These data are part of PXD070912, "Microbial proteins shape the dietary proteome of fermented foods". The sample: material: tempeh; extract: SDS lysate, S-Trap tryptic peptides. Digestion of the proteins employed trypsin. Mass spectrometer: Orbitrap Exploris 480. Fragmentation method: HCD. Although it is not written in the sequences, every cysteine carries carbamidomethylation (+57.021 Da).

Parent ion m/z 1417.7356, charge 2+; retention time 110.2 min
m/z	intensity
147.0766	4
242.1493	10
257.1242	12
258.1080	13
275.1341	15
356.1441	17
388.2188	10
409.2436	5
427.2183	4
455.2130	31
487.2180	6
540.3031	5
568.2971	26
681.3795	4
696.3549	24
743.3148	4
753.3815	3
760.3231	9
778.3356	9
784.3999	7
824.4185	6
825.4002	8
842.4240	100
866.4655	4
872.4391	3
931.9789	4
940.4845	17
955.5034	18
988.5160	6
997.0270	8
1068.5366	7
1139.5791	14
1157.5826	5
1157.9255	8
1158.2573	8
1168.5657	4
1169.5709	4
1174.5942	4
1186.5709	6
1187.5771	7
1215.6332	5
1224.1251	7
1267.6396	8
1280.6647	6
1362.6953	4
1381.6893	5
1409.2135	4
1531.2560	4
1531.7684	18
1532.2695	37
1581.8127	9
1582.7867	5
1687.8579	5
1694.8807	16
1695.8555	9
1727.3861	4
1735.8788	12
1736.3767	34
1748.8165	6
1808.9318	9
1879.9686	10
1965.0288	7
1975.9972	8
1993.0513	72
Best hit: TNDRPSIGNLAGANSLLNALPEEVIQQ
Confidence: firm, 99%
Measured neutral mass: 2833.457 Da | Order taken from the database: T1-R4, P5-I7, G8-L10, G12-A13, S15-L16, P21-E23
Interpreted peaks: y1 at 147.08, y2 at 275.13, y3 at 388.22, y7 at 842.42, y8 at 955.50, b4 at 487.22, b7 at 784.40, b10 at 1068.54, b11 at 1139.58, b13 at 1267.64, b14 at 1381.69, b16 at 1581.81, b17 at 1694.88, b18 at 1808.93, b19 at 1879.97, b19++ at 940.48, b20 at 1993.05, b20++ at 997.03, b23++ at 1174.59, b24++ at 1224.13, b25++ at 1280.66, y2-H2O at 257.12, y2-NH3 at 258.11, y7-H2O at 824.42, y7-NH3 at 825.40, b19-NH3++ at 931.98, b20-NH3 at 1976.00, b20-NH3++ at 988.52, b24-NH3++ at 1215.63, prec-NH3++ at 1409.21, internal-IQ at 242.15, internal-PEE at 356.14, internal-PEEV at 455.21, internal-PEEVI at 568.30, internal-PEEVIQ at 696.35